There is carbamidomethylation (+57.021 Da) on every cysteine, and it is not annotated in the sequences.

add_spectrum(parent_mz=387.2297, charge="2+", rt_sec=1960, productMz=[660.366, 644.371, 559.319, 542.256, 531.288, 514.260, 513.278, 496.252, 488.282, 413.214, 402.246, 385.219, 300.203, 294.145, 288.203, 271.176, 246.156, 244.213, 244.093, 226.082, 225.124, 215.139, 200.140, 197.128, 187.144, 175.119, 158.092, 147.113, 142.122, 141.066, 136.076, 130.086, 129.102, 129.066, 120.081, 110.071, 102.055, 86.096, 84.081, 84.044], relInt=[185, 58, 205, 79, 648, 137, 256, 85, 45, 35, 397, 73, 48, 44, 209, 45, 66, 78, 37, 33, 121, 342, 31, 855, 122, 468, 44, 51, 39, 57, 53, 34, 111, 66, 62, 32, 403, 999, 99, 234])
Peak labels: 175.119 (y1); 246.156 (y2); 488.282 (y4); 559.319 (y5); 660.366 (y6); 215.139 (b2); 158.092 (y1-NH3); 197.128 (b2-H2O); 187.144 (a2); 84.044 (immonium E-H2O); 86.096 (immonium L/I); 102.055 (immonium E)
Proposed peptide: ITALEAR
Confidence: confident
Elemental formula: C33H60N10O11
Calculated monoisotopic mass: 772.4443 Da
Mass error: +0.7 ppm
Bond coverage: 5 of 6
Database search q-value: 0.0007
Species: Entamoeba histolytica
Precursor neutral mass: 772.445 Da
Order not fixed by the main ion series: L4-E5

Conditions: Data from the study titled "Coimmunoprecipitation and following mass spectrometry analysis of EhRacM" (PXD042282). Source organism: Entamoeba histolytica HM-1:IMSS. Sample conditions: strain: HM-1:IMSS; material: trophozoites; genotype: HA-EhRacM overexpression; treatment: DSP crosslinking; medium: BIS medium; extract: anti-HA co-immunoprecipitation eluate. enzyme=trypsin. The mass spectrometer used for acquisition was Orbitrap Fusion Lumos.